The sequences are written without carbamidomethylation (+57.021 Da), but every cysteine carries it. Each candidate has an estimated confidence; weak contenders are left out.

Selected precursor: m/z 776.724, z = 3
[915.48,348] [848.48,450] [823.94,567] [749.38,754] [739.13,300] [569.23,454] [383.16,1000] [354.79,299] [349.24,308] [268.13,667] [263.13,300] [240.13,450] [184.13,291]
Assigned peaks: none made
Top candidate: unidentified

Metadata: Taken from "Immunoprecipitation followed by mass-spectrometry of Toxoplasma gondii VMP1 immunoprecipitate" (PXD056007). Species: Toxoplasma gondii RH. Recorded for this sample: strain: RH TIR1; material: tachyzoites grown in human foreskin fibroblasts; genotype: VMP1 auxin-inducible degron, HA-tagged; treatment: no auxin (IAA); time: 48 h post-infection; extract: anti-HA immunoprecipitate. Protease for the digest: trypsin. The instrument was Q Exactive HF, and the fragmentation method was HCD.